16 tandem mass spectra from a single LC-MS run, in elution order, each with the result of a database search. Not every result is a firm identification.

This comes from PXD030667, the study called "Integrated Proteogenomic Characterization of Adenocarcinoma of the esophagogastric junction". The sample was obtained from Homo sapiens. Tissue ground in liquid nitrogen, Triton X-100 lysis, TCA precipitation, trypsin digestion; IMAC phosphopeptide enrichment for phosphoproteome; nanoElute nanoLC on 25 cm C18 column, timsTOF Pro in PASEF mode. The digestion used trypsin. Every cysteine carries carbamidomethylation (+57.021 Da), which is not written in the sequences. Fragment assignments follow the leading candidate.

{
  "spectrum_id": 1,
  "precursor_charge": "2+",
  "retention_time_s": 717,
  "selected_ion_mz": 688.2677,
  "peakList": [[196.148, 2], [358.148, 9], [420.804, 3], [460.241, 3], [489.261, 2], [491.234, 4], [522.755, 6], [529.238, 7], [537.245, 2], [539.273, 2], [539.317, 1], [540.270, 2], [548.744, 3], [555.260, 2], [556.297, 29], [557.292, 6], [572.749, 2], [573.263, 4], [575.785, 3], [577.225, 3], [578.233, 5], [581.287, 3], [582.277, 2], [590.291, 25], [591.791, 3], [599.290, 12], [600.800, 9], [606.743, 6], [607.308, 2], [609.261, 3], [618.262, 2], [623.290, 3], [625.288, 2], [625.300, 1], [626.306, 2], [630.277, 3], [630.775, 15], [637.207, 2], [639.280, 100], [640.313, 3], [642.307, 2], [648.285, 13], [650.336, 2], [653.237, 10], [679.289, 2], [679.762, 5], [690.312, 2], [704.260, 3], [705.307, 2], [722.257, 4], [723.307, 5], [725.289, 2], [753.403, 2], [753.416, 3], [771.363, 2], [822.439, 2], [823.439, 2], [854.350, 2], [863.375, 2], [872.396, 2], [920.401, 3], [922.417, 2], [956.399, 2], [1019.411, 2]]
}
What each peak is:
556.30: y4
723.31: y5
578.23: y8^2
606.74: y9^2
358.15: b3
653.24: b5
539.27: y4-NH3
753.42: y6-H3PO4
920.40: y7-H3PO4
529.24: y8-H3PO4^2
555.26: b5-H3PO4
722.26: b6-H3PO4
639.28: p-H3PO4^2
679.76: p-NH3^2
Putative IDs:
* YGHS[+79.9663]KS[+79.9663]PHFR [99%]

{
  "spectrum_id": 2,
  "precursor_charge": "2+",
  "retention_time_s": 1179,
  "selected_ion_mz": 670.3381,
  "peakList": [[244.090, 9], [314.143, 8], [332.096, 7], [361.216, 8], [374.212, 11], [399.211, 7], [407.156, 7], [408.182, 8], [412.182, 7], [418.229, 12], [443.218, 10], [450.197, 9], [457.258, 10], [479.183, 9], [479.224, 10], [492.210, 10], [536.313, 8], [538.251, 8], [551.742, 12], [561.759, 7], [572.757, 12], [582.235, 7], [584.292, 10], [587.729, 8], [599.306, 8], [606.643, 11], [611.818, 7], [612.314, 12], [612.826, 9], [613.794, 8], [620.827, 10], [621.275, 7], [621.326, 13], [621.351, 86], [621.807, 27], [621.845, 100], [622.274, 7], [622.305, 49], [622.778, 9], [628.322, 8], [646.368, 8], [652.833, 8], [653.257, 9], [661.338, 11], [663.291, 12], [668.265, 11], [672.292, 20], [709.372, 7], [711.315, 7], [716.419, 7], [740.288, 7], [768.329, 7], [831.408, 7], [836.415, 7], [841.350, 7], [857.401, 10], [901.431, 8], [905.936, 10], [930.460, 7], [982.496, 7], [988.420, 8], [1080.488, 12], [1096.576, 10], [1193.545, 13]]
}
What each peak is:
668.27: b6
1080.49: b11
1193.55: b12
982.50: b11-H3PO4
621.35: p-H3PO4^2
661.34: p-H2O^2
Putative IDs:
* RVSS[+79.9663]SAGNAAVIK [30%]
* RVSSS[+79.9663]AGNAAVIK [30%]
* RVS[+79.9663]SSAGNAAVIK [25%]

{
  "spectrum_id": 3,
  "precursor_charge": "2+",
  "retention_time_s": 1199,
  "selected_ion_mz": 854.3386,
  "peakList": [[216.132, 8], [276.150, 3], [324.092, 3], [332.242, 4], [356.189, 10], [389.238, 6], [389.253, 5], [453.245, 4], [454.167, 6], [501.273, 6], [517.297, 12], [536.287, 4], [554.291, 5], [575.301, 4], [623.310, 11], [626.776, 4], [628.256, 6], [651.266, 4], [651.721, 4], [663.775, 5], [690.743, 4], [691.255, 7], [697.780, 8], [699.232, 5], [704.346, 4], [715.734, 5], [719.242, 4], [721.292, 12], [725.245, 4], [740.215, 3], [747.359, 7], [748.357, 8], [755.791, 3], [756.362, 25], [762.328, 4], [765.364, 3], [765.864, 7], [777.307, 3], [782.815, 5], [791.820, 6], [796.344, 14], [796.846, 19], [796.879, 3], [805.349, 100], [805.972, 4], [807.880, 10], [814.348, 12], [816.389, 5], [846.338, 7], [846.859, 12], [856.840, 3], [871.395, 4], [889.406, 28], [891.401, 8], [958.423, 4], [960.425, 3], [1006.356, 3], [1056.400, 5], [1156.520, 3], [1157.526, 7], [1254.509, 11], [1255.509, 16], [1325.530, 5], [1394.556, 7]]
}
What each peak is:
389.24: y3
517.30: y4
889.41: y7
1056.40: y8
1254.51: y10
1325.53: y11
216.13: b2
454.17: b4
871.40: y7-H2O
958.42: y8-H3PO4
1156.52: y10-H3PO4
1394.56: y12-H3PO4
697.78: y12-H3PO4^2
356.19: b4-H3PO4
453.25: b5-H3PO4
554.29: b6-H3PO4
721.29: b7-H3PO4
715.73: b12-H2O^2
805.35: p-H3PO4^2
1255.51: y10 13C
Putative IDs:
* SKS[+79.9663]APTS[+79.9663]PCDQEIK [98%]

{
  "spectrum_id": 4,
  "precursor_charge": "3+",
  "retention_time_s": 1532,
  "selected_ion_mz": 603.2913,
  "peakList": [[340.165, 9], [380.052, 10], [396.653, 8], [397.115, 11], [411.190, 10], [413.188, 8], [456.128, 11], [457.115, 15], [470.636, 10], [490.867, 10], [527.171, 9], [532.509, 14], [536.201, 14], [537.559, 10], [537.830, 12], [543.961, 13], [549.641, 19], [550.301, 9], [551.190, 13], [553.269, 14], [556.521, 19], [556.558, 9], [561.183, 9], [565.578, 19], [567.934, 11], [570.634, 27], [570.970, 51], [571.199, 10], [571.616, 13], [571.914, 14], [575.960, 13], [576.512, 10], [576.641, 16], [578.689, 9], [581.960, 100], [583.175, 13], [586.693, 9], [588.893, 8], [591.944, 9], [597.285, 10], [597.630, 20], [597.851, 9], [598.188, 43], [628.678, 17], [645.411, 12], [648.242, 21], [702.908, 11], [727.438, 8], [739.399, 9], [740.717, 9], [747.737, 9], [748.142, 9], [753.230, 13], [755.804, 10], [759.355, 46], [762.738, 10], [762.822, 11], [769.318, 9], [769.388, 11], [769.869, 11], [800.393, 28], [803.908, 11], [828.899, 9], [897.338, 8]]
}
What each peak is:
800.39: y13^2
570.63: p-H3PO4^3
581.96: p-CH4SO^3
597.29: p-H2O^3
597.63: p-NH3^3
570.97: p-H3PO4^3 13C
Putative IDs:
* HAIM[+15.9949]RSPQM[+15.9949]VS[+79.9663]AIVR [30%]
* HAIM[+15.9949]RS[+79.9663]PQM[+15.9949]VSAIVR [30%]

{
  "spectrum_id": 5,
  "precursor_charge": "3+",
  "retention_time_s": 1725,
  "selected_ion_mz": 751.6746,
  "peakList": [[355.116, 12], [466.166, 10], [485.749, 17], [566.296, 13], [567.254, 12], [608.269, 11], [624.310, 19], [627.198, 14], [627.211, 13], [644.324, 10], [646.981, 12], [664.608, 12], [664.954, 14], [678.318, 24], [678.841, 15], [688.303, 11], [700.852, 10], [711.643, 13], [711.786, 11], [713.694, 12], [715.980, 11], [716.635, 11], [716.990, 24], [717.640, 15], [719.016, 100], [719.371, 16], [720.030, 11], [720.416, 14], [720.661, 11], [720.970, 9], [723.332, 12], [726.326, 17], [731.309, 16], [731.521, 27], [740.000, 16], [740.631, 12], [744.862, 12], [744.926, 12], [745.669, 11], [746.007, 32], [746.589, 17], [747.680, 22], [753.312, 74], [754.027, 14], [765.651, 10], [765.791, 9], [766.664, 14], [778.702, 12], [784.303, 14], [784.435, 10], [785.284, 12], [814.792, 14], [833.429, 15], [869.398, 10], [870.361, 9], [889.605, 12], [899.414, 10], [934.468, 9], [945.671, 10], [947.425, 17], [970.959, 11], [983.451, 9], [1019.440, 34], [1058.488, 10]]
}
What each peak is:
833.43: y8
485.75: y9^2
1019.44: y18^2
627.20: b5
719.02: p-H3PO4^3
745.67: p-H2O^3
746.01: p-NH3^3
Putative IDs:
* SKS[+79.9663]EDSALFTHHSLGSEVNK [45%]
* S[+79.9663]KSEDSALFTHHSLGSEVNK [30%]
* SKSEDS[+79.9663]ALFTHHSLGSEVNK [5%]
* SKSEDSALFT[+79.9663]HHSLGSEVNK [5%]

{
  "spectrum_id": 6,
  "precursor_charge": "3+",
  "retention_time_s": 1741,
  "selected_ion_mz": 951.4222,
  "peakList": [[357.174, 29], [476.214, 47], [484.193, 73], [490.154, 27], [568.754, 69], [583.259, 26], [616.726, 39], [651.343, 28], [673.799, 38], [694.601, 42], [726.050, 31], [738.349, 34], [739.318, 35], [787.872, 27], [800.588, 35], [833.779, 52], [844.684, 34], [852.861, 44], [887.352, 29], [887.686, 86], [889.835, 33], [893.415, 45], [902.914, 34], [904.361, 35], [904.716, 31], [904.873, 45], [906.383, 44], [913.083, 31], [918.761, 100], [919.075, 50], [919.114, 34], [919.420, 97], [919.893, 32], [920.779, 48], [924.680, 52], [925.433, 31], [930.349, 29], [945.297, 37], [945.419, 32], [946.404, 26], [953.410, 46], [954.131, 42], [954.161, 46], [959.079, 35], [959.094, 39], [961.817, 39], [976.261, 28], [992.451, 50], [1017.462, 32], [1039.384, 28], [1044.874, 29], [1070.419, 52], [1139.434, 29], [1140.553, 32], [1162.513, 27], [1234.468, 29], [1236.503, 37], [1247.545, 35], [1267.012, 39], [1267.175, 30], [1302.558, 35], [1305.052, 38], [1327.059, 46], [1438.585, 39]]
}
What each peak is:
476.21: y4
673.80: b11^2
787.87: b13^2
918.76: p-H3PO4^3
945.42: p-H2O^3
Putative IDs:
* TVCTRPPRS[+79.9663]PNEVSLEQESEDDAR [30%]
* TVCTRPPRSPNEVSLEQES[+79.9663]EDDAR [10%]
* TVCT[+79.9663]RPPRSPNEVSLEQESEDDAR [5%]
* T[+79.9663]VCTRPPRSPNEVSLEQESEDDAR [5%]

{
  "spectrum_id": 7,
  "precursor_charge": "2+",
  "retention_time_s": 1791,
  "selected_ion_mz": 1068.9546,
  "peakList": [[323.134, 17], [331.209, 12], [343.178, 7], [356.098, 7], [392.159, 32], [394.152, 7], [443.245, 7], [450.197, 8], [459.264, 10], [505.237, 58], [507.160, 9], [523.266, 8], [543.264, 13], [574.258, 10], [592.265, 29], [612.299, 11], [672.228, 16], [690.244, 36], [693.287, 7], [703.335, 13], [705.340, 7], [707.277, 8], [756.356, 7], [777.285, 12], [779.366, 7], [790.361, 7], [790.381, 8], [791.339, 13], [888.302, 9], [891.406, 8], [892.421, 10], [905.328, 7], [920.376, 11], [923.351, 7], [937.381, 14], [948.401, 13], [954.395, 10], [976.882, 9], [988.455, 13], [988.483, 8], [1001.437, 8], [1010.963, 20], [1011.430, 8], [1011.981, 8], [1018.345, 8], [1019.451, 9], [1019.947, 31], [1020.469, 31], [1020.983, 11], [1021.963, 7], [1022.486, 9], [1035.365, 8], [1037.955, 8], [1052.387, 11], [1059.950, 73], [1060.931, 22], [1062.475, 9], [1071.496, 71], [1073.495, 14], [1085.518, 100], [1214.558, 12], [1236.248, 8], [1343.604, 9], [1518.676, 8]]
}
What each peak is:
331.21: y3
459.26: y4
703.34: y6
790.36: y7
891.41: y8
988.48: y9
1085.52: y10
543.26: y10^2
1214.56: y11
1343.60: y12
507.16: b4
707.28: b6
923.35: b8
1052.39: b9
323.13: b3-NH3
690.24: b6-NH3
777.29: b7-NH3
905.33: b8-H2O
1035.37: b9-NH3
1059.95: p-H2O^2
Putative IDs:
* QPNS[+79.9663]LSSEEPPTSEDQVGR [80%]
* QPNSLS[+79.9663]SEEPPTSEDQVGR [20%]

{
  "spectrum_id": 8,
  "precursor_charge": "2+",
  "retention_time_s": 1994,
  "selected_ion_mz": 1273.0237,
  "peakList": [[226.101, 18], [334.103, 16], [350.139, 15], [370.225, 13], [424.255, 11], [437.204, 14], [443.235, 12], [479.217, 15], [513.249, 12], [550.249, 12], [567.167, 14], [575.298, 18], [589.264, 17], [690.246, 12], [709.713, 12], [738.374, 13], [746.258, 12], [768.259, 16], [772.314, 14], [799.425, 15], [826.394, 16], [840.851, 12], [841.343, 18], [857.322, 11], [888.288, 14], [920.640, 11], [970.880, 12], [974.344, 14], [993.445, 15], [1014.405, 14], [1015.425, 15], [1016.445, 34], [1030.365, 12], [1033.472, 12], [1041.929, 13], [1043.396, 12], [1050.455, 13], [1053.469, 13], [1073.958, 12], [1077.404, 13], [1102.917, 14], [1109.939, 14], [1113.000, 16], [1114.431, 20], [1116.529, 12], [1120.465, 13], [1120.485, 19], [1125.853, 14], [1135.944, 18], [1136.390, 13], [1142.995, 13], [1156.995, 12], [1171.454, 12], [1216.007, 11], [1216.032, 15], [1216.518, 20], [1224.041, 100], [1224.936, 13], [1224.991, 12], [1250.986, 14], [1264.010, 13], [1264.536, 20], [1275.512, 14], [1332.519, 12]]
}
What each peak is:
888.29: y8
857.32: y16^2
1041.93: y20^2
350.14: b3
1015.43: y10-H3PO4
589.26: b6-H2O
1224.04: p-H3PO4^2
1264.01: p-H2O^2
1264.54: p-NH3^2
Putative IDs:
* SFDLGSPKPGDETTPQGDSADES[+79.9663]K [40%]
* SFDLGSPKPGDETTPQGDS[+79.9663]ADESK [15%]

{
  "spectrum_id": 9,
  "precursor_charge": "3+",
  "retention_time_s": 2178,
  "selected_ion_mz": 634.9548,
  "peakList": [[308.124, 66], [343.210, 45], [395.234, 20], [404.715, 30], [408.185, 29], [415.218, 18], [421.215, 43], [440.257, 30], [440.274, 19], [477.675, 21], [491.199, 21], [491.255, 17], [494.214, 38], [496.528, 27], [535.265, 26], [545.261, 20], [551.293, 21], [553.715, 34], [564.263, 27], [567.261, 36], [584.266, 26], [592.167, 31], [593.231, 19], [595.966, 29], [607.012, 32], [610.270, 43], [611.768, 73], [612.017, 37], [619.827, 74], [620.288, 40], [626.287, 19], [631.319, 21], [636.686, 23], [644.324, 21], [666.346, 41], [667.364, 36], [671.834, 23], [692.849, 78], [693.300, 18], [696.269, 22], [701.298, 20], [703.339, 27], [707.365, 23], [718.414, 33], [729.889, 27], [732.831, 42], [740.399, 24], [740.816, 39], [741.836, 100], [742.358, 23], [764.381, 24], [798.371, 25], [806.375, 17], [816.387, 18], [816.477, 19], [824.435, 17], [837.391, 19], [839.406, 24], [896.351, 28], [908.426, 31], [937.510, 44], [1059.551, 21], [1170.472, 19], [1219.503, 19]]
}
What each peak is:
343.21: y3
440.26: y4
666.35: y6
824.44: y8
937.51: y9
741.84: y14^2
798.37: y15^2
908.43: y17^2
308.12: b3
421.22: b4
551.29: y5-H2O
644.32: y13-H3PO4^2
692.85: y14-H3PO4^2
732.83: y14-H2O^2
1219.50: b12-H2O
610.27: b12-H2O^2
Putative IDs:
* SGYIPSGHS[+79.9663]LGTPEPAPR [55%]
* SGYIPS[+79.9663]GHSLGTPEPAPR [45%]

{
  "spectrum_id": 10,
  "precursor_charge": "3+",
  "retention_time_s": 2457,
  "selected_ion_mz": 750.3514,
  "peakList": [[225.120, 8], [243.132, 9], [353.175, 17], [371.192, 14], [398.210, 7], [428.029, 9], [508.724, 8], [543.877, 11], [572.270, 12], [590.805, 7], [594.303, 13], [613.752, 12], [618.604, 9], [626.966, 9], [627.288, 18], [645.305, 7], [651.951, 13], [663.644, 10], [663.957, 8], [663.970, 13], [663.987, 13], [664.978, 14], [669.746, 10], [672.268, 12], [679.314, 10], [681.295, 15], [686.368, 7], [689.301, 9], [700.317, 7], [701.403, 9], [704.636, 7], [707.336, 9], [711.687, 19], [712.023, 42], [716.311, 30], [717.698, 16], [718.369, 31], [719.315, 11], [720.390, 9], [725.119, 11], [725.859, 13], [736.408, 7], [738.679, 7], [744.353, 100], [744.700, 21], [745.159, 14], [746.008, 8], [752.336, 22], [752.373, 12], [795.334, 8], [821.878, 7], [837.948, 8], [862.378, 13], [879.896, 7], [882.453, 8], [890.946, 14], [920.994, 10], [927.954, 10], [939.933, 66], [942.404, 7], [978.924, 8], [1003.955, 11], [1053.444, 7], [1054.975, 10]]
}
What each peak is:
720.39: y6
939.93: y16^2
1003.96: y17^2
707.34: y18^3
243.13: b2
371.19: b3
942.40: b8
821.88: b14^2
890.95: y16-H3PO4^2
225.12: b2-H2O
353.18: b3-H2O
1053.44: b9-NH3
717.70: p-H3PO4^3
744.35: p-H2O^3
Putative IDs:
* ELQPGS[+79.9663]HIQSDKEIDAFVR [55%]
* ELQPGSHIQS[+79.9663]DKEIDAFVR [30%]

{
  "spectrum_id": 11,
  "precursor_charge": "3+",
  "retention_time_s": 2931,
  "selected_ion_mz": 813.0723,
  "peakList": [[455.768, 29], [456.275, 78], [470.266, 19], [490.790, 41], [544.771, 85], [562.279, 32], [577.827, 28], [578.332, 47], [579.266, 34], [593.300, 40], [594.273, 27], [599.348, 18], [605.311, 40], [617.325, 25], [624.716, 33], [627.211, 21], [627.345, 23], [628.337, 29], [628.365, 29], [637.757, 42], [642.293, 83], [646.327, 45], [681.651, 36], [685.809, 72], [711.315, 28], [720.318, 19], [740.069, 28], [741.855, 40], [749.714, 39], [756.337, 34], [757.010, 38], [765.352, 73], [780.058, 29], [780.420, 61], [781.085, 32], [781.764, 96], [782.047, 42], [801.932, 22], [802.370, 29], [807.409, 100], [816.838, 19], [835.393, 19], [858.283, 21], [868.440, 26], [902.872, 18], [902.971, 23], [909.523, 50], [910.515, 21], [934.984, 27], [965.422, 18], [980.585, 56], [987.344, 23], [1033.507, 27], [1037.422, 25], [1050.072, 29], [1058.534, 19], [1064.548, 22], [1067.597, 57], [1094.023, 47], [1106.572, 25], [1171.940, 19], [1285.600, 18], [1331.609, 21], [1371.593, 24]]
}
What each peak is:
470.27: y4
909.52: y8
980.59: y9
490.79: y9^2
1067.60: y10
577.83: y11^2
801.93: y15^2
1064.55: y20^2
835.39: b7
642.29: b11^2
685.81: b12^2
593.30: b11-H3PO4^2
720.32: b13-H2O^2
756.34: b14-NH3^2
780.42: p-H3PO4^3
807.41: p-NH3^3
Putative IDs:
* KT[+79.9663]DPLSLEGYVSSAPLTKPPEK [40%]
* KTDPLS[+79.9663]LEGYVSSAPLTKPPEK [40%]
* KTDPLSLEGY[+79.9663]VSSAPLTKPPEK [10%]

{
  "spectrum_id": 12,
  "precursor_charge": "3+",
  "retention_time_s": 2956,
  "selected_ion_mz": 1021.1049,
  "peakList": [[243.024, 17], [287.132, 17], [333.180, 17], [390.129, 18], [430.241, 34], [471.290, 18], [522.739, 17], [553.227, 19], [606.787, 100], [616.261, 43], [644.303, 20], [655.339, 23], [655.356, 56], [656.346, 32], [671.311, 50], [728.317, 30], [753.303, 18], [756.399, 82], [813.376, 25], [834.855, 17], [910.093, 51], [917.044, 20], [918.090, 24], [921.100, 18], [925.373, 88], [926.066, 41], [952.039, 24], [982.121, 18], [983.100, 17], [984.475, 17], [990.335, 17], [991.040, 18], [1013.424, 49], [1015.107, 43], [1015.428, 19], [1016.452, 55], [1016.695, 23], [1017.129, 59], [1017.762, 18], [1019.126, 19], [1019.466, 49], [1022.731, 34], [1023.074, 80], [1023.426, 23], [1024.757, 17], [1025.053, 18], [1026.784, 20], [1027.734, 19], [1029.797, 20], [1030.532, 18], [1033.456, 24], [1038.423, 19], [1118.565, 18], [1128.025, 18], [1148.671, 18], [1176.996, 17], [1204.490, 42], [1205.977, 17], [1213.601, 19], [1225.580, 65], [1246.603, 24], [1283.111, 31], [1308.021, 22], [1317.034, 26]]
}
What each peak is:
430.24: y4
655.36: y6
756.40: y7
522.74: y9^2
606.79: y11^2
671.31: y12^2
644.30: b6
925.37: b15^2
1308.02: b22-NH3^2
1015.11: p-H2O^3
1015.43: p-NH3^3
Putative IDs:
* AELGSWSS[+79.9663]QEHLEWEPACQTPQPSAR [40%]
* AELGSWS[+79.9663]SQEHLEWEPACQTPQPSAR [35%]
* AELGS[+79.9663]WSSQEHLEWEPACQTPQPSAR [15%]

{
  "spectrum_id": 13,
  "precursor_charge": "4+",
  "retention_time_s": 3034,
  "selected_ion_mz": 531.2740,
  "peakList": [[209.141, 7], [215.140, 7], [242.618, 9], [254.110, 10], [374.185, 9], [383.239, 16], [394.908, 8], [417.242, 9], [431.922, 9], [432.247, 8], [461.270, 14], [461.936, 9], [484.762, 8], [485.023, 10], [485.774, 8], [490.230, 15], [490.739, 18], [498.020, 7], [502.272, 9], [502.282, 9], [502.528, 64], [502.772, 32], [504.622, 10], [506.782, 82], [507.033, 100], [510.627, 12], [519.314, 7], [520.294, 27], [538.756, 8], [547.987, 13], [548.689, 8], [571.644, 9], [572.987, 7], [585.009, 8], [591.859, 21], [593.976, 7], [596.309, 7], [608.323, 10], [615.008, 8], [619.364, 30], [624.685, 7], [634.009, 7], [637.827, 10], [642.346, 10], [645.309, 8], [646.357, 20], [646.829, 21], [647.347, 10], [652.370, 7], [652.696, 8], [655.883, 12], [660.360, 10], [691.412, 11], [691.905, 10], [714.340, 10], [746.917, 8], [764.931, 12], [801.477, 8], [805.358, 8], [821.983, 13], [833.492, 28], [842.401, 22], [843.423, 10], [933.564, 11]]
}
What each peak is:
383.24: y3
520.29: y4
619.36: y5
833.49: y7
591.86: y10^2
394.91: y10^3
655.88: y11^2
691.41: y12^2
461.27: y12^3
764.93: y13^2
547.99: y14^3
652.37: y17^3
645.31: b11^2
502.28: y4-H2O
254.11: b3-H3PO4
714.34: b7-H3PO4
842.40: b8-H3PO4
490.23: b9-H3PO4^2
596.31: b11-H3PO4^2
646.83: b12-H3PO4^2
506.78: p-H3PO4^4
507.03: p-H3PO4^4 13C
Putative IDs:
* S[+79.9663]PSELFAQHIVTIVHHVK [90%]
* SPS[+79.9663]ELFAQHIVTIVHHVK [10%]

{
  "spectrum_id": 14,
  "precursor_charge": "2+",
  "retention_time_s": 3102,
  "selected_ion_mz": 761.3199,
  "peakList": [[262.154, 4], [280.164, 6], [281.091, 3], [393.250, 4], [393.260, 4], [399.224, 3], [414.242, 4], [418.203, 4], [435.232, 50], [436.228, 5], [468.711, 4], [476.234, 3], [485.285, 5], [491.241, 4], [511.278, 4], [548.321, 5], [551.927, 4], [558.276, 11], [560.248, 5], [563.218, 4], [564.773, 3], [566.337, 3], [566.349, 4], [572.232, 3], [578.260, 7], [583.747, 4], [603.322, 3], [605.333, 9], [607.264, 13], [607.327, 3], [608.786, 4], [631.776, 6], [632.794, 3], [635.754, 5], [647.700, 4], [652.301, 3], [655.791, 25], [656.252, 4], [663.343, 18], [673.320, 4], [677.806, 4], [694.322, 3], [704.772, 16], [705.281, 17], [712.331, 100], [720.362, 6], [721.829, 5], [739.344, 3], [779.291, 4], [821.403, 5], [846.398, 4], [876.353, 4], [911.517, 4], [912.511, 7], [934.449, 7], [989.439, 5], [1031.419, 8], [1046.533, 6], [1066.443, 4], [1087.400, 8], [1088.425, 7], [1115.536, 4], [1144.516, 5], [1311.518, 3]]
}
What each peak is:
435.23: y3
548.32: y4
605.33: y5
720.36: y6
1031.42: y9
1144.52: y10
1311.52: y11
656.25: y11^2
704.77: y12^2
578.26: b5
1087.40: b10
418.20: y3-NH3
846.40: y8-H3PO4
1046.53: y10-H3PO4
607.26: y11-H3PO4^2
655.79: y12-H3PO4^2
280.16: b3-H3PO4
393.25: b4-H3PO4
560.25: b5-H2O
876.35: b9-H3PO4
989.44: b10-H3PO4
712.33: p-H3PO4^2
281.09: int(S[+79.9663]L)
Putative IDs:
* LPS[+79.9663]LSGS[+79.9663]DGIPYR [65%]
* LPS[+79.9663]LS[+79.9663]GSDGIPYR [35%]

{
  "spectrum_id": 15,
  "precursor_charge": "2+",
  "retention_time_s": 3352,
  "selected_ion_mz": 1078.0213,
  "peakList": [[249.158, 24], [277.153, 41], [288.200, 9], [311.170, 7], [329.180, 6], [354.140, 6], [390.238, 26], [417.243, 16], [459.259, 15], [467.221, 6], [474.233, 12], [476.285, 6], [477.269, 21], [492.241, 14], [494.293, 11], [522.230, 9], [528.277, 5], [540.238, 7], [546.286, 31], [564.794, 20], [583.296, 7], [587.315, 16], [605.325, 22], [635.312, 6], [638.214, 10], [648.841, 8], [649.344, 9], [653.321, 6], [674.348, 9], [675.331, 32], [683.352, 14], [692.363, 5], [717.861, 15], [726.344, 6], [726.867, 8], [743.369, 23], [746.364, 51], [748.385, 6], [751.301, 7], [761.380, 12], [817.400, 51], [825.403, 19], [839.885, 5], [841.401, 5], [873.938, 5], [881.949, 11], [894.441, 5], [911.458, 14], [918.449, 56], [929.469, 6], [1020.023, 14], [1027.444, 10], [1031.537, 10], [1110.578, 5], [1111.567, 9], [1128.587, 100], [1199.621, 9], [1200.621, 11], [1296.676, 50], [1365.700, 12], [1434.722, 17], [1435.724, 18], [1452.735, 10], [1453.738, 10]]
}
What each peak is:
288.20: y2
417.24: y3
546.29: y4
675.33: y5
746.36: y6
817.40: y7
918.45: y8
1031.54: y9
1128.59: y10
564.79: y10^2
1199.62: y11
1296.68: y12
648.84: y12^2
839.89: y15^2
277.15: b2
390.24: b3
477.27: b4
605.33: b5
692.36: b6
1027.44: b9
528.28: y4-H2O
1110.58: y10-H2O
1111.57: y10-NH3
1365.70: y13-H3PO4
683.35: y13-H3PO4^2
1452.74: y14-H3PO4
726.87: y14-H3PO4^2
459.26: b4-H2O
587.32: b5-H2O
674.35: b6-H2O
761.38: b7-H3PO4
929.47: b9-H3PO4
249.16: a2
311.17: int(LSQ-H2O)
329.18: int(LSQ)
649.34: y12^2 13C
1200.62: y11 13C
1453.74: y14-H3PO4 13C
Putative IDs:
* YLLSQSS[+79.9663]PAPLTAAEEELR [99%]

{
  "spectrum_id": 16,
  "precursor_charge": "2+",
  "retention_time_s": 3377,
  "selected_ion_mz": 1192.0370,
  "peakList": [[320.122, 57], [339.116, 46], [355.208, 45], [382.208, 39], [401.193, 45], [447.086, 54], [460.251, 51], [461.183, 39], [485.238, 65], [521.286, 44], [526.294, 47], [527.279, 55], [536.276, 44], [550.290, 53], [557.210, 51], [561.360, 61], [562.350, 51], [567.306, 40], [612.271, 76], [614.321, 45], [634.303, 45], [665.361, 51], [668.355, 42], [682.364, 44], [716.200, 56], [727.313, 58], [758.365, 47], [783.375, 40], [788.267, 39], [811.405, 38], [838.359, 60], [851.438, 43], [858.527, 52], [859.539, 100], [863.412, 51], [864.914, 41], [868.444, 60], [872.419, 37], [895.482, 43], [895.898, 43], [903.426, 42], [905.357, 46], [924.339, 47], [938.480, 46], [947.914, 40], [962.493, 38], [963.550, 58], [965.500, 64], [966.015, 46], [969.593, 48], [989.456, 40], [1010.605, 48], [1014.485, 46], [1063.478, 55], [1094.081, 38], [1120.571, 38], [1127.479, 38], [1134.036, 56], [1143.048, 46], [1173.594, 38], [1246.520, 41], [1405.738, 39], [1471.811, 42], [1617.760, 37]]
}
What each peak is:
561.36: y5
858.53: y8
1063.48: y19^2
567.31: b5
668.36: b6
783.38: b7
1617.76: y15-H3PO4
1014.49: y19-H3PO4^2
550.29: b5-NH3
1143.05: p-H3PO4^2
Putative IDs:
* QEPVITDSYS[+79.9663]GST[+79.9663]PSITSLIK [15%]
* QEPVITDS[+79.9663]YSGST[+79.9663]PSITSLIK [10%]
* QEPVITDSYS[+79.9663]GS[+79.9663]TPSITSLIK [10%]
* QEPVITDSYSGS[+79.9663]T[+79.9663]PSITSLIK [10%]